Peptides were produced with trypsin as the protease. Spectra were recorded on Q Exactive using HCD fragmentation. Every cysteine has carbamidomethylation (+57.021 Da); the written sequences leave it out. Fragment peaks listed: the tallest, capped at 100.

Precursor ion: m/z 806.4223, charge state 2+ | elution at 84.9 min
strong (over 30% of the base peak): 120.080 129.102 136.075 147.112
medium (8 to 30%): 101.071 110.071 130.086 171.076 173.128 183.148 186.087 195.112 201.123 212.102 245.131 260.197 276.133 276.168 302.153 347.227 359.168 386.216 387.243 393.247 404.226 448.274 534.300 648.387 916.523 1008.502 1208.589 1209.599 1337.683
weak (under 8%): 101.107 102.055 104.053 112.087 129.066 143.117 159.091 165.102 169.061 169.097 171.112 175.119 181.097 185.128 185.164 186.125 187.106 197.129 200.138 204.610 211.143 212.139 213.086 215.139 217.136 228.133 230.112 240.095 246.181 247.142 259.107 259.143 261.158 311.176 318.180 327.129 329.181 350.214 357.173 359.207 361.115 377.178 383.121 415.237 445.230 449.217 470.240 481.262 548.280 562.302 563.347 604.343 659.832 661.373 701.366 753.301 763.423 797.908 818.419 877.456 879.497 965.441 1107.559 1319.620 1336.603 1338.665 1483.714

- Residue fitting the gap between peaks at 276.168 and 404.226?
  Observed difference: 128.058. Matching residue: glutamine (Q). Residue mass: 128.059.

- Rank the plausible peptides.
  - KFQTVMNDLSTSLK (prob. 0.99)

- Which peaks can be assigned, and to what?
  [(101.07, "imm(Q)"), (101.11, "a1"), (104.05, "imm(M)"), (120.08, "imm(F)"), (129.10, "y1-H2O"), (130.09, "y1-NH3"), (147.11, "y1"), (259.14, "b2-NH3"), (260.20, "y2"), (276.17, "b2"), (329.18, "int QTV"), (347.23, "y3"), (359.17, "int FQT-H2O"), (361.12, "int MND"), (377.18, "int FQT"), (386.22, "b3-H2O"), (404.23, "b3"), (448.27, "y4"), (604.34, "b5"), (648.39, "y6"), (659.83, "y12-H2O++"), (763.42, "y7"), (797.91, "precursor-NH3++"), (877.46, "y8"), (1008.50, "y9"), (1107.56, "y10"), (1483.71, "y13")]